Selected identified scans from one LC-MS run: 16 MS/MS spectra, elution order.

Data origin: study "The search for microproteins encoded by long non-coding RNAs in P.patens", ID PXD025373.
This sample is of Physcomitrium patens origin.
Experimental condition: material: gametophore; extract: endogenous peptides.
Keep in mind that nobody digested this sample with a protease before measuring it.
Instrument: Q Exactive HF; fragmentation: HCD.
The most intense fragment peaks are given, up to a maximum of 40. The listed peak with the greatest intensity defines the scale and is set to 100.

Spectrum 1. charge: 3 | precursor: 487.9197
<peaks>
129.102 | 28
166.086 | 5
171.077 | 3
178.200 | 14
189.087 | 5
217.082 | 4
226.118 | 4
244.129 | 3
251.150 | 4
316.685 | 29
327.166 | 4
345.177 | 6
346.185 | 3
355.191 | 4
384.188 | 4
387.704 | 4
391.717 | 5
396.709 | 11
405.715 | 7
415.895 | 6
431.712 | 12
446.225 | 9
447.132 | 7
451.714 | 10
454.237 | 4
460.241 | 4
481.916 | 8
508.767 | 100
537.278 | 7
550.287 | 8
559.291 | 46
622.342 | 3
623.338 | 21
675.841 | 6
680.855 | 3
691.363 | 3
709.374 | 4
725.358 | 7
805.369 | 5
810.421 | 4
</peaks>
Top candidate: TDKTPASEPRGFR, 99%
Protein match: Dehydrin (LOC112282923, A9U2L3); Protein's organism: Physcomitrium patens
Peaks accounted for: 316.69 is y5^2; 460.24 is y8^2; 508.77 is y9^2; 559.29 is y10^2; 623.34 is y11^2; 415.90 is y11^3; 680.86 is y12^2; 454.24 is y12^3; 217.08 is b2; 345.18 is b3; 446.23 is b4; 550.29 is y10-18^2; 327.17 is b3-18; 189.09 is a2; 481.92 is prec-18^3; 244.13 is internal DK

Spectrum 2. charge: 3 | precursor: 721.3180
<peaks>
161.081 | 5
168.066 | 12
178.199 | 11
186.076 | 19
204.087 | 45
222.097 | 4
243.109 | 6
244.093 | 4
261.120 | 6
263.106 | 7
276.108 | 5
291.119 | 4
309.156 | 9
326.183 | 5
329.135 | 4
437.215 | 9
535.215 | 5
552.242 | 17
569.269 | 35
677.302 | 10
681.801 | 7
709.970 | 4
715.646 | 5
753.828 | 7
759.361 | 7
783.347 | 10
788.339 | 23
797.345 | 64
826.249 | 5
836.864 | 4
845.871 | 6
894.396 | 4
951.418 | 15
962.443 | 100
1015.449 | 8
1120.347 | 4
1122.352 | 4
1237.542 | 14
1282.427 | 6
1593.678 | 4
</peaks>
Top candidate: KEDDAVSRGSGEMSGSPPNQN, 90%
Protein match: Rubredoxin-like domain-containing protein (LOC112279162, A9RGA3); Protein's organism: Physcomitrium patens
Peaks accounted for: 261.12 is y2; 569.27 is y5; 681.80 is b13^2; 753.83 is b15^2; 1593.68 is b16; 797.35 is b16^2; 845.87 is b17^2; 894.40 is b18^2; 951.42 is b19^2; 1015.45 is b20^2; 243.11 is y2-18; 244.09 is y2-17; 552.24 is y5-17; 788.34 is b16-18^2; 836.86 is b17-18^2; 715.65 is prec-17^3; 309.16 is internal PPN; 437.22 is internal PPNQ

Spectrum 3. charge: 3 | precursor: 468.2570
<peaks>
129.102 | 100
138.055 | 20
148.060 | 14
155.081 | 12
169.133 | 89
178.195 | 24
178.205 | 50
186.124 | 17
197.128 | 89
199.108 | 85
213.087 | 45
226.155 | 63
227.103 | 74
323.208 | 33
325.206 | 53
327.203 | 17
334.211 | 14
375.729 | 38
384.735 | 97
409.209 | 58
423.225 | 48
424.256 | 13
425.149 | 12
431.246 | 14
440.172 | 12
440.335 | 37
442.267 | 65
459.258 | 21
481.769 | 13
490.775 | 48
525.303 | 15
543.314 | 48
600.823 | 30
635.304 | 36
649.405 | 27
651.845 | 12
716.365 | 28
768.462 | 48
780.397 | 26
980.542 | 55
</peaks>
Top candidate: PEPVPDPKTPPKT, 90%
Protein match: DUF632 domain-containing protein (LOC112293315, A0A2K1J8M7); Protein's organism: Physcomitrium patens
Peaks accounted for: 442.27 is y4; 543.31 is y5; 768.46 is y7; 384.74 is y7^2; 980.54 is y9; 490.78 is y9^2; 227.10 is b2; 423.23 is b4; 635.30 is b6; 327.20 is y3-18; 424.26 is y4-18; 525.30 is y5-18; 375.73 is y7-18^2; 481.77 is y9-18^2; 199.11 is a2; 169.13 is internal PV-28; 197.13 is internal PV; 213.09 is internal PD; 226.16 is internal PK; 323.21 is internal PPK; 409.21 is internal PVPD; 649.41 is internal PKTPPK

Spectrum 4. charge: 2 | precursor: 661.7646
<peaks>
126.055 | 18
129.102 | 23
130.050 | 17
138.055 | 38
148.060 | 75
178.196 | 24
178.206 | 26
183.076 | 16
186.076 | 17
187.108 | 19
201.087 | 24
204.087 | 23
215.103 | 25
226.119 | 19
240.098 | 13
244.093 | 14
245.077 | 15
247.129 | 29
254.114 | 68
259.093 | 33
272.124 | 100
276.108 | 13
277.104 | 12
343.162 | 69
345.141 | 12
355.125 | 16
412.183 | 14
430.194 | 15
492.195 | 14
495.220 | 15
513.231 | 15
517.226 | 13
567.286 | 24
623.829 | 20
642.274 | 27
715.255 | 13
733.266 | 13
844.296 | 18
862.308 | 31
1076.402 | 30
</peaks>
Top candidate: EQDESGSEVDVE, 90%
Protein match: Rhodanese domain-containing protein (LOC112282921, A0A7I4DPW0); Protein's organism: Physcomitrium patens
Peaks accounted for: 148.06 is y1; 247.13 is y2; 733.27 is b7; 862.31 is b8; 1076.40 is b10; 130.05 is y1-18; 240.10 is b2-18; 355.13 is b3-18; 715.26 is b7-18; 844.30 is b8-18; 345.14 is a3

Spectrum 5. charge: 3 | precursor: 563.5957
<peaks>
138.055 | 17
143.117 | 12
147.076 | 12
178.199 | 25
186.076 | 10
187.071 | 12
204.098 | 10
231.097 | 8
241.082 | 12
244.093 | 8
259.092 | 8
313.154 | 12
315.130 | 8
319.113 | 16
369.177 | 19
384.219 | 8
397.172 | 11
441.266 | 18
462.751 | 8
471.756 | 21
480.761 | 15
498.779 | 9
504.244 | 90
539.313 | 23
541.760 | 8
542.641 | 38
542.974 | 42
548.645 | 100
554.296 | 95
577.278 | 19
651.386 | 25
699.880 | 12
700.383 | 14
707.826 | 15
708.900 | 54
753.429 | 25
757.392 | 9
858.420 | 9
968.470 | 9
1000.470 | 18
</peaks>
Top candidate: EEGVTDKVQNAAGDAAN, 90%
Protein match: Uncharacterized protein (LOC112279818, A9S7Z5); Protein's organism: Physcomitrium patens
Peaks accounted for: 204.10 is y2; 259.09 is b2; 858.42 is b8; 707.83 is b14^2; 187.07 is y2-17; 241.08 is b2-18; 397.17 is b4-18; 968.47 is b9-18; 541.76 is b10-18^2; 577.28 is b11-18^2; 231.10 is a2

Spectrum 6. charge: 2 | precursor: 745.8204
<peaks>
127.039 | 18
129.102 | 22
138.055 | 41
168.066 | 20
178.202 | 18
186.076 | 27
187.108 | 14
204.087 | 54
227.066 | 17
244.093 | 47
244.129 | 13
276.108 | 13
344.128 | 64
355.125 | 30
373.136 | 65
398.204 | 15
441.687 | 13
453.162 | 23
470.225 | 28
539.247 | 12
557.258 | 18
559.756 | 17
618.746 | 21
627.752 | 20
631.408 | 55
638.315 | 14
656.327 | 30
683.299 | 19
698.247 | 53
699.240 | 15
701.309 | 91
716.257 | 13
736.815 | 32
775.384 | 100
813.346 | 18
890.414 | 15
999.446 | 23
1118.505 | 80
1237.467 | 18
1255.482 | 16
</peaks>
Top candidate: QDEPMDPEDKSVT, 90%
Protein match: Uncharacterized protein (LOC112275912, A0A2K1IJ93); Protein's organism: Physcomitrium patens
Peaks accounted for: 775.38 is y7; 890.41 is y8; 1118.51 is y10; 559.76 is y10^2; 244.09 is b2; 373.14 is b3; 716.26 is b6; 227.07 is b2-17; 355.13 is b3-18; 453.16 is b4-17; 698.25 is b6-18; 1255.48 is b11-17; 627.75 is b11-18^2; 736.82 is prec-18^2; 187.11 is internal SV; 244.13 is internal DK; 344.13 is internal PMD; 470.23 is internal PEDK; 557.26 is internal PEDKS; 656.33 is internal PEDKSV

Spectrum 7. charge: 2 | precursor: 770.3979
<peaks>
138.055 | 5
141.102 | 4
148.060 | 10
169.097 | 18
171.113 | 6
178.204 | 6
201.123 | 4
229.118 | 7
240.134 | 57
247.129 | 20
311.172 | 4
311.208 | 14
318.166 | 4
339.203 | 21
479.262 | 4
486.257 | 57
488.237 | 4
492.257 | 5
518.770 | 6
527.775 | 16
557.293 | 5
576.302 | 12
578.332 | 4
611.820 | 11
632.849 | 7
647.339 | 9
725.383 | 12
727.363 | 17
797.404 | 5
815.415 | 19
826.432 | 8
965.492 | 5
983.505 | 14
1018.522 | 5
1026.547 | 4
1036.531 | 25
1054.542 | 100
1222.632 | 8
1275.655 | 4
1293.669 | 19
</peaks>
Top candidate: EVVKTEEPAAPAAVE, 99%
Protein match: Uncharacterized protein (LOC112275815, A9SVQ5); Protein's organism: Physcomitrium patens
Peaks accounted for: 148.06 is y1; 247.13 is y2; 318.17 is y3; 486.26 is y5; 557.29 is y6; 725.38 is y8; 229.12 is b2; 815.42 is b7; 983.51 is b9; 492.26 is b9^2; 1054.54 is b10; 527.78 is b10^2; 576.30 is b11^2; 1222.63 is b12; 611.82 is b12^2; 1293.67 is b13; 647.34 is b13^2; 797.40 is b7-18; 965.49 is b9-18; 1036.53 is b10-18; 518.77 is b10-18^2; 1275.66 is b13-18; 201.12 is a2; 1026.55 is a10; 141.10 is internal PA-28; 169.10 is internal PA; 171.11 is internal AV; 240.13 is internal PAA; 311.17 is internal AAPA; 339.20 is internal PAAV; 479.26 is internal PAAPAA; 488.24 is internal KTEE

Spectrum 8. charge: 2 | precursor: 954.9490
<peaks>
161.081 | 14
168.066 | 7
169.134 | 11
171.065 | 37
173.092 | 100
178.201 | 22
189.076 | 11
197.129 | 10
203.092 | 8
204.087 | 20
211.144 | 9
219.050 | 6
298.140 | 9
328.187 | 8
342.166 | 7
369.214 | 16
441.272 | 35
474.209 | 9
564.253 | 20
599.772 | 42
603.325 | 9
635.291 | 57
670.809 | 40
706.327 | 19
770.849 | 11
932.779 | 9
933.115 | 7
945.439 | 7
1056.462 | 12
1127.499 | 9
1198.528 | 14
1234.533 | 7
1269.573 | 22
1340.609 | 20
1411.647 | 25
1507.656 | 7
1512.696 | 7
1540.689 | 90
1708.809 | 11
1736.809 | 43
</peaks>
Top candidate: RPVGDDAETDAAAAAEPVPG, 90%
Protein match: Small ribosomal subunit protein eS1 (LOC112294934, A9RMS0); Protein's organism: Physcomitrium patens
Peaks accounted for: 173.09 is y2; 369.21 is y4; 1056.46 is b10; 1127.50 is b11; 564.25 is b11^2; 1198.53 is b12; 599.77 is b12^2; 1269.57 is b13; 635.29 is b13^2; 1340.61 is b14; 670.81 is b14^2; 1411.65 is b15; 706.33 is b15^2; 1540.69 is b16; 770.85 is b16^2; 1736.81 is b18; 1512.70 is a16; 1708.81 is a18; 169.13 is internal PV-28; 197.13 is internal PV; 298.14 is internal AEP

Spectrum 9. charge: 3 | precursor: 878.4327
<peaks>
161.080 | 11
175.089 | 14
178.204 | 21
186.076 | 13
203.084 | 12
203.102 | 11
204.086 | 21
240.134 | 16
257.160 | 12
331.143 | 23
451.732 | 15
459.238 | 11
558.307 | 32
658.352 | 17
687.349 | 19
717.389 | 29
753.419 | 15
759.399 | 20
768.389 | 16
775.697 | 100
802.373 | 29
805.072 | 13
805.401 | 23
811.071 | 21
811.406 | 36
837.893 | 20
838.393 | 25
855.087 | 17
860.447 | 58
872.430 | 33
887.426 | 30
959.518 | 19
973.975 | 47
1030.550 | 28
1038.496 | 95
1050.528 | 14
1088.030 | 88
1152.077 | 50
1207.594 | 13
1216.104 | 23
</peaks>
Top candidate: AMQKVEGTERETQDAVTTGIREPS, 90%
Protein match: Uncharacterized protein (LOC112274375, A0A2K1IRI1); Protein's organism: Physcomitrium patens
Peaks accounted for: 203.10 is y2; 658.35 is y6; 759.40 is y7; 860.45 is y8; 959.52 is y9; 1030.55 is y10; 973.98 is y18^2; 1038.50 is y19^2; 1088.03 is y20^2; 1152.08 is y21^2; 768.39 is y21^3; 811.07 is y22^3; 203.08 is b2; 331.14 is b3; 459.24 is b4; 558.31 is b5; 687.35 is b6; 802.37 is b14^2; 837.89 is b15^2; 887.43 is b16^2; 1216.10 is b22^2; 1207.59 is b22-17^2; 175.09 is a2; 872.43 is prec-18^3; 257.16 is internal QK; 811.41 is y22^3 iso1; 838.39 is b15^2 iso1

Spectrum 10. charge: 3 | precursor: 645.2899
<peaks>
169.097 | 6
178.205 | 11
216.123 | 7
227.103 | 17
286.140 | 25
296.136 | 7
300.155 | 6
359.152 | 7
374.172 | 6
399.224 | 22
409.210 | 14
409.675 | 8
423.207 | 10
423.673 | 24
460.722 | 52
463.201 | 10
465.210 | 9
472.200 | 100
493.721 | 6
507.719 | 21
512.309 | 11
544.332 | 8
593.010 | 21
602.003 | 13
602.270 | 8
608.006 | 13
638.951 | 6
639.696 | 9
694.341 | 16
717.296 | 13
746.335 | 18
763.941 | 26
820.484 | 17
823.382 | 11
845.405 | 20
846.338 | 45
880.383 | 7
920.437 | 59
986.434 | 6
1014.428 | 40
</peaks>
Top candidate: [+42.0106]-ADVHHDEPAPEFKEDVG, 99%
Protein match: Eukaryotic translation initiation factor 2 subunit beta (LOC112278435, A9TPF7); Protein's organism: Physcomitrium patens
Peaks accounted for: 694.34 is y6; 823.38 is y7; 920.44 is y8; 460.72 is y8^2; 465.21 is b4; 602.27 is b5; 717.30 is b6; 359.15 is b6^2; 846.34 is b7; 423.67 is b7^2; 472.20 is b8^2; 1014.43 is b9; 507.72 is b9^2; 880.38 is b15^2; 300.16 is a3; 986.43 is a9; 169.10 is internal PA; 227.10 is internal EP; 374.17 is internal PEF; 746.34 is internal PEFKED

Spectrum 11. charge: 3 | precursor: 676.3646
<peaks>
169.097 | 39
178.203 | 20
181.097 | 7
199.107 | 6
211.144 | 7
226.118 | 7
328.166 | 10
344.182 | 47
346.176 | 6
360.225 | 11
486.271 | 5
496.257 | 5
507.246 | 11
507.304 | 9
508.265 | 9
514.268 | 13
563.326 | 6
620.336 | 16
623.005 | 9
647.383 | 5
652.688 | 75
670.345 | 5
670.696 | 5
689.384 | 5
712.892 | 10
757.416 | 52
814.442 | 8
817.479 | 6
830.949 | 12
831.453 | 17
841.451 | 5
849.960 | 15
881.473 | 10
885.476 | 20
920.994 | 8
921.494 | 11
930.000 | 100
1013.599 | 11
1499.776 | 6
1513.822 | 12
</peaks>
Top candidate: APPTFPQSSTPVKETVKAAA, 90%
Protein match: Biotin carboxylase (LOC112276517, A0A2K1IFI4); Protein's organism: Physcomitrium patens
Peaks accounted for: 360.23 is y4; 689.38 is y7; 817.48 is y8; 1013.60 is y10; 507.30 is y10^2; 1513.82 is y15; 757.42 is y15^2; 830.95 is y16^2; 881.47 is y17^2; 930.00 is y18^2; 620.34 is y18^3; 652.69 is y19^3; 169.10 is b2; 514.27 is b5; 920.99 is y18-18^2; 921.49 is y18-17^2; 496.26 is b5-18; 486.27 is a5; 670.70 is prec-17^3; 181.10 is internal PT-18; 199.11 is internal PT; 226.12 is internal PQ; 328.17 is internal PTF-18; 346.18 is internal PTF; 831.45 is y16^2 iso1

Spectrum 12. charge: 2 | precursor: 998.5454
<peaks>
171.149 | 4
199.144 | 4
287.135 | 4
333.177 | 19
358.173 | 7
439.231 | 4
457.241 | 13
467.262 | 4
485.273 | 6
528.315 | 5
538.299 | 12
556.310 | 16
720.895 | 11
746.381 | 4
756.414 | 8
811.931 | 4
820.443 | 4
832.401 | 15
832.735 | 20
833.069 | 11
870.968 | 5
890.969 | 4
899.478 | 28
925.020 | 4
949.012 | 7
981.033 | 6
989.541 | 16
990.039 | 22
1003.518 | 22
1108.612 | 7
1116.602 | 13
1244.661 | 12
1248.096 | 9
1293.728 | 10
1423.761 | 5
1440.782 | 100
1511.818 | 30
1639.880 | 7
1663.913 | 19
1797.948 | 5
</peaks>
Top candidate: VVGTQAPVQLGSLRAADGKE, 99%
Peaks accounted for: 333.18 is y3; 746.38 is y7; 1003.52 is y10; 1116.60 is y11; 1244.66 is y12; 1440.78 is y14; 720.90 is y14^2; 1511.82 is y15; 756.41 is y15^2; 1639.88 is y16; 820.44 is y16^2; 870.97 is y17^2; 1797.95 is y18; 899.48 is y18^2; 949.01 is y19^2; 199.14 is b2; 485.27 is b5; 556.31 is b6; 1663.91 is b17; 925.02 is b19^2; 1423.76 is y14-17; 811.93 is y16-17^2; 890.97 is y18-17^2; 467.26 is b5-18; 538.30 is b6-18; 171.15 is a2; 528.32 is a6; 989.54 is prec-18^2; 990.04 is prec-17^2; 287.14 is internal GTQ; 358.17 is internal GTQA

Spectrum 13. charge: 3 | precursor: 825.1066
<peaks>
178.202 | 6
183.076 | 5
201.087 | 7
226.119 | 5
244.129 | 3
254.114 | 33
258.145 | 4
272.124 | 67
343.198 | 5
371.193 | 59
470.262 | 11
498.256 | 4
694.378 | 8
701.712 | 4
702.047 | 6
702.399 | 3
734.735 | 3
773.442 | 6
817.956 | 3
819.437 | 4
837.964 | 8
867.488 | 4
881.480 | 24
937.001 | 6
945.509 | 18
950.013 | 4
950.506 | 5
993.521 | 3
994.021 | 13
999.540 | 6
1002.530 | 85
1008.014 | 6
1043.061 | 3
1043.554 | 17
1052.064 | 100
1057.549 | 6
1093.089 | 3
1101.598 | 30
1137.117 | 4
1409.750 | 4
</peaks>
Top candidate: [+42.0106]-ASAVVNQSEAAAVRAPSKPVKTYS, 90%
Peaks accounted for: 498.26 is y4; 694.38 is y6; 702.40 is y13^2; 773.44 is y15^2; 837.96 is y16^2; 881.48 is y17^2; 945.51 is y18^2; 1002.53 is y19^2; 1052.06 is y20^2; 1101.60 is y21^2; 734.74 is y21^3; 1137.12 is y22^2; 201.09 is b2; 272.12 is b3; 371.19 is b4; 470.26 is b5; 937.00 is y18-17^2; 993.52 is y19-18^2; 994.02 is y19-17^2; 1043.06 is y20-18^2; 1093.09 is y21-17^2; 183.08 is b2-18; 254.11 is b3-18; 244.13 is a3; 343.20 is a4; 819.44 is prec-17^3; 258.15 is internal SAV

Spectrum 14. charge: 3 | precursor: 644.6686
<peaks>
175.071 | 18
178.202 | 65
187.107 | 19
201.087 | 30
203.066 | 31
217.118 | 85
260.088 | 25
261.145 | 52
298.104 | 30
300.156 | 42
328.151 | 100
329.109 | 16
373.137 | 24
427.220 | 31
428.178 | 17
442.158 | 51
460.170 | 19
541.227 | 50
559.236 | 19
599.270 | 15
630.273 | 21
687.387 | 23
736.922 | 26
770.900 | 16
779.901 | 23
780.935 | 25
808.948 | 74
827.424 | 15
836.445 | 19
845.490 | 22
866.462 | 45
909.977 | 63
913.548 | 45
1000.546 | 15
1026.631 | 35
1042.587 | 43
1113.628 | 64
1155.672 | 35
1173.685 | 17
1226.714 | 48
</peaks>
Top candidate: [+42.0106]-ASDGSVAEGSKLKSAQLLE, 99%
Protein match: SCP2 domain-containing protein (LOC112276349, A9RMZ1); Protein's organism: Physcomitrium patens
Peaks accounted for: 261.15 is y2; 1173.69 is y11; 687.39 is y13^2; 736.92 is y14^2; 808.95 is y16^2; 866.46 is y17^2; 909.98 is y18^2; 201.09 is b2; 373.14 is b4; 460.17 is b5; 559.24 is b6; 630.27 is b7; 1155.67 is y11-18; 298.10 is b3-18; 442.16 is b5-18; 541.23 is b6-18; 827.42 is b17-18^2; 175.07 is internal SD-28; 187.11 is internal SV; 203.07 is internal SD; 260.09 is internal SDG; 300.16 is internal VAE

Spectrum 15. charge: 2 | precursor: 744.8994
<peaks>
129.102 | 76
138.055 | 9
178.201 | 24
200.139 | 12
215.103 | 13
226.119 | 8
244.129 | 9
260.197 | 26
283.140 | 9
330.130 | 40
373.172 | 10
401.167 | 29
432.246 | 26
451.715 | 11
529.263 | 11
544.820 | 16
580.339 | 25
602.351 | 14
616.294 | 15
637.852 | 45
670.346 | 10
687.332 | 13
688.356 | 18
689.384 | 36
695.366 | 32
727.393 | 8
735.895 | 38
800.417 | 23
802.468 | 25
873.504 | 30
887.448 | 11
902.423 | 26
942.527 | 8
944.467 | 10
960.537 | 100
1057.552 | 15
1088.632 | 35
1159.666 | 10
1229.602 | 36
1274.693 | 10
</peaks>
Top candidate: VDDAKSALSGLGDKL, 99%
Protein match: Uncharacterized protein (LOC112272658, A0A2K1IX92); Protein's organism: Physcomitrium patens
Peaks accounted for: 260.20 is y2; 432.25 is y4; 602.35 is y6; 689.38 is y7; 802.47 is y8; 873.50 is y9; 960.54 is y10; 1088.63 is y11; 544.82 is y11^2; 1159.67 is y12; 580.34 is y12^2; 1274.69 is y13; 637.85 is y13^2; 695.37 is y14^2; 215.10 is b2; 330.13 is b3; 401.17 is b4; 529.26 is b5; 616.29 is b6; 687.33 is b7; 800.42 is b8; 887.45 is b9; 944.47 is b10; 1057.55 is b11; 1229.60 is b13; 942.53 is y10-18; 670.35 is b14-18^2; 373.17 is a4; 735.90 is prec-18^2; 200.14 is internal AK; 244.13 is internal DK

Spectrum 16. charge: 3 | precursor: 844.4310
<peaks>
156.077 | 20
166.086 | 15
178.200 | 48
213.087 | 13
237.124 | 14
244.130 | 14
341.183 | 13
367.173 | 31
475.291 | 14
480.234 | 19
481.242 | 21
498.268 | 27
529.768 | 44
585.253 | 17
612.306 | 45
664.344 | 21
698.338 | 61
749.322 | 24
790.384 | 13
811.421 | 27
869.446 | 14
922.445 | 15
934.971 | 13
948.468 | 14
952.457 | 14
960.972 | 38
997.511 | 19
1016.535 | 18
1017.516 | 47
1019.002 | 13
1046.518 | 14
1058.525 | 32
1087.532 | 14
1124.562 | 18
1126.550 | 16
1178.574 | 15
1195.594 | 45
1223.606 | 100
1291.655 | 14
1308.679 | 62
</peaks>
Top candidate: GINNVLPDKEDIPEQEQHPLVF, 90%
Protein match: Lipoxygenase (LOC112292817, A4ZFY7); Protein's organism: Physcomitrium patens
Peaks accounted for: 166.09 is y1; 475.29 is y4; 869.45 is y7; 997.51 is y8; 1126.55 is y9; 1223.61 is y10; 612.31 is y10^2; 960.97 is y16^2; 1017.52 is y17^2; 498.27 is b5; 1195.59 is b11; 1308.68 is b12; 952.46 is y16-17^2; 1058.53 is y18-17^2; 481.24 is b5-17; 1178.57 is b11-17; 1291.66 is b12-17; 213.09 is internal PD; 244.13 is internal DK; 341.18 is internal PDK; 585.25 is internal PDKED; 698.34 is internal PDKEDI; 749.32 is internal PEQEQH